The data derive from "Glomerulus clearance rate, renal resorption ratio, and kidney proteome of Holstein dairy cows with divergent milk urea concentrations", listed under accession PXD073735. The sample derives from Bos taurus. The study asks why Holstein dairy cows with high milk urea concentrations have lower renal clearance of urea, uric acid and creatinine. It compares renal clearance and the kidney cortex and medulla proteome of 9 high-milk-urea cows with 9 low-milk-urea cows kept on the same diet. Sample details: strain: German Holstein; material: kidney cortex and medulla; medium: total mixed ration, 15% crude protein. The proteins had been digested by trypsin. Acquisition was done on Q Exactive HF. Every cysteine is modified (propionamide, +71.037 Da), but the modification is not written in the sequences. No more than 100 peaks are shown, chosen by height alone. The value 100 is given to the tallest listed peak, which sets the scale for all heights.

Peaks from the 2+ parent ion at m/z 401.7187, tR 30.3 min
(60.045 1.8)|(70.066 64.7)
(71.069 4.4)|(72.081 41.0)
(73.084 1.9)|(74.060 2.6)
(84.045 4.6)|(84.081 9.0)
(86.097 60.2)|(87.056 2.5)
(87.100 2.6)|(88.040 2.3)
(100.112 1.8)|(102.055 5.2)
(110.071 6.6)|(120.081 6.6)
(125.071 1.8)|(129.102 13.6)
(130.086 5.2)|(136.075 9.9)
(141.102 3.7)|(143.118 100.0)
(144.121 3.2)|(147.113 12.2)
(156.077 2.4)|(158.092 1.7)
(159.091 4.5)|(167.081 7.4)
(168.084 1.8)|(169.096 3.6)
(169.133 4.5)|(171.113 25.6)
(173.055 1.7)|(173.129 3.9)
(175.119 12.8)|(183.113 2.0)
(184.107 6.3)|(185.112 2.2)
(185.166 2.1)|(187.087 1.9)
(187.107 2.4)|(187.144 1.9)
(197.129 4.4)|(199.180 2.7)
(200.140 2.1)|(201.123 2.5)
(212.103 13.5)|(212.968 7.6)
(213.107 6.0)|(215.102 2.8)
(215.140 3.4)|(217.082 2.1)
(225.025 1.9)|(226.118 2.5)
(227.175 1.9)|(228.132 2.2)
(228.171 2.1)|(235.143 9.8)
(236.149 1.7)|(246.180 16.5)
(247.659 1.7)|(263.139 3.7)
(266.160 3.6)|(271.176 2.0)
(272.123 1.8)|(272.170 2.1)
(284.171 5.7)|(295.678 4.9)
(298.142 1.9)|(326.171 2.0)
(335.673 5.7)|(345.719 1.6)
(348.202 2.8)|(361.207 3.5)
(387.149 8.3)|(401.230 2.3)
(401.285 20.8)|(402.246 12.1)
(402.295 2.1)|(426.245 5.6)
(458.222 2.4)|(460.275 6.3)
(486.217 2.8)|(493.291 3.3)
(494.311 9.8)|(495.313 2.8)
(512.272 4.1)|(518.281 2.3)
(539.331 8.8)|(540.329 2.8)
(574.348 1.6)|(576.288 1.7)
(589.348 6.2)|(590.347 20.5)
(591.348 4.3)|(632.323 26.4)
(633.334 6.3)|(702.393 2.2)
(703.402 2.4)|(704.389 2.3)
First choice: GLGDVDVK
How sure: very strong
Formula: C34H59N9O13 | Theoretical neutral mass: 801.4232 Da | Precursor mass error: -0.5 ppm | Intensity explained: 47% | Protein match: Phosphoenolpyruvate carboxykinase, cytosolic [GTP] (PCK1, Q8HYZ4) | Organism: Bos taurus | Residues whose order the peaks leave open: G1-L2
Peaks accounted for: [(147.113, "y1"), (246.180, "y2"), (361.207, "y3"), (460.275, "y4"), (632.323, "y6"), (171.113, "b2"), (228.132, "b3"), (129.102, "y1-H2O"), (130.086, "y1-NH3"), (228.171, "y2-H2O"), (143.118, "a2"), (200.140, "a3"), (173.055, "internal GD"), (187.107, "internal DV-CO"), (215.102, "internal DV"), (272.123, "internal GDV"), (387.149, "internal GDVD"), (72.081, "imm. V"), (84.081, "imm. K-NH3"), (86.097, "imm. L/I"), (88.040, "imm. D"), (73.084, "imm. V isotope"), (87.100, "imm. L/I isotope"), (144.121, "a2 isotope")]